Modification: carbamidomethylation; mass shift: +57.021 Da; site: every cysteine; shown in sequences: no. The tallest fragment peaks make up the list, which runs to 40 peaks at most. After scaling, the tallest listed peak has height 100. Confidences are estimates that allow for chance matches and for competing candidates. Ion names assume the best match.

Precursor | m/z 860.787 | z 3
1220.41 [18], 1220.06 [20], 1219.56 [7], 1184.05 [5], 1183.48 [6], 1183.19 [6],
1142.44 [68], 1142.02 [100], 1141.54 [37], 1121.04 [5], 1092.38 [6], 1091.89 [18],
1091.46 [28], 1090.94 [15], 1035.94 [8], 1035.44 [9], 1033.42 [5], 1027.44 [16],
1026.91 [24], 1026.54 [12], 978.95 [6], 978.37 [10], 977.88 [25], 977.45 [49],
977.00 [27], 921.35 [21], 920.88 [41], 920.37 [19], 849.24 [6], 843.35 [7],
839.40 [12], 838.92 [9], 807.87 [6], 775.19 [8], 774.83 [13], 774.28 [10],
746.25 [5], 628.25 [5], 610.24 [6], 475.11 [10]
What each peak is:
* 746.25 = y14++
* 774.83 = y15++
* 839.40 = y16++
* 920.88 = y17++
* 977.45 = y18++
* 1026.91 = y19++
* 1091.46 = y20++
* 1142.02 = y21++
* 1220.06 = y23++
* 628.25 = b7
* 610.24 = b7-H2O
Best candidate: AAGVTEVIYEGINVGDKDFSALIAK
Probability: 0.90
Mods: none
Chemical formula: C116H186N28O38
Share of listed intensity explained: 43%
Backbone bonds with an ion: 9 of 24
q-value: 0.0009
Measured neutral mass: 2579.339 Da
Cleavage: one end was not made by the enzyme
Residues the ladder does not order: G3-V4, I12-K25

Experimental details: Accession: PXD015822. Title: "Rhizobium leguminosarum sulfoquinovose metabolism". Origin (species): Rhizobium cf. leguminosarum. Recorded for this sample: material: whole cell lysate; treatment: sulfoquinovose. Protease for the digest: trypsin. Instrument = LTQ Orbitrap Elite; fragmentation = CID. Low-resolution MS/MS; allow 0.5 m/z on fragment masses.